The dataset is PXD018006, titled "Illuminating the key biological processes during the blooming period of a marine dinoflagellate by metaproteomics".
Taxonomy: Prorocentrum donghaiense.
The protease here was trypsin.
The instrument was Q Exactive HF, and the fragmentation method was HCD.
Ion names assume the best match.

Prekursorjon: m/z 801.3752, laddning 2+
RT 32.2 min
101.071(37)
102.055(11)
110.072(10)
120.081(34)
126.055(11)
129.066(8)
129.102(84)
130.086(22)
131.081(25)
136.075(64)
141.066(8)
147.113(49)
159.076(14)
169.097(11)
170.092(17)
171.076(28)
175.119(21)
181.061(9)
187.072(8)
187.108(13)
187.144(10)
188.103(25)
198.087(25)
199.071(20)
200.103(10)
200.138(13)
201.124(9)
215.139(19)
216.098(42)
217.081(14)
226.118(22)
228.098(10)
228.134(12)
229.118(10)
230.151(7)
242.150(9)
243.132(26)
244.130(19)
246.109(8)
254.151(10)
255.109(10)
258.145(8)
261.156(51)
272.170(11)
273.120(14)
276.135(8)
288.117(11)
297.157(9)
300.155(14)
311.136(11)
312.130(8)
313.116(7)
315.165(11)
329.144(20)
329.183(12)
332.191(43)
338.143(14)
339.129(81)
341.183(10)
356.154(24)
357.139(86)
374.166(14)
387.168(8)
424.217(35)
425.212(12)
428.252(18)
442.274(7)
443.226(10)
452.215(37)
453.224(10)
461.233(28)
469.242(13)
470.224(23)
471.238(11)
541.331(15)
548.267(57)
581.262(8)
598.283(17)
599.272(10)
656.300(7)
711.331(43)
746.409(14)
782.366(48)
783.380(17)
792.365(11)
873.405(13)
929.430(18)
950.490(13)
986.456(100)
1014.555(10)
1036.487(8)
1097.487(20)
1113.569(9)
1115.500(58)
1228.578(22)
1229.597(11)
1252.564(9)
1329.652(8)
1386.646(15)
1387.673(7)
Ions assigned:
y9 986.456
b4-NH3 357.139
y1-H2O 129.102
imm. Y 136.075
y10 1115.500
y5 548.267
y2 261.156
y1 147.113
y7 782.366
y3 332.191
y6 711.331
b2 216.098
a1 101.071
imm. F 120.081
y4 461.233
internal-LE 243.132
b2-H2O 198.087
a2 188.103
internal-GT-CO 131.081
b4-H2O 356.154
b5-NH3 470.224
y11 1228.578
y1-NH3 130.086
b2-NH3 199.071
y10-H2O 1097.487
internal-TL 215.139
y2-NH3 244.130
y8 929.430
b6-H2O 598.283
y13 1386.646
internal-GT 159.076
b3 273.120
internal-LEG 300.155
b4 374.166
internal-SE 217.081
b9-H2O 873.405
b5-H2O 469.242
y3-NH3 315.165
internal-SEA 288.117
precursor-H2O++ 792.365
imm. E 102.055
b3-H2O 255.109
internal-TL-CO 187.144
y4-H2O 443.226
internal-SGT-H2O 228.098
b6-NH3 599.272
internal-SGT 246.109
internal-GFA 276.135
internal-EG 187.072
internal-GT-H2O 141.066
Best hit: QSGTLEGFAYSEANK
Chance of being right: 0.99
Could also be: -
PTMs: none
Elemental formula: C69H104N18O26
Calculated monoisotopic mass: 1600.7369 Da
Error: -0.7 ppm
Bonds covered: 13 of 14
Neutral mass: 1600.736 Da
Residues the ladder does not order: Q1-S2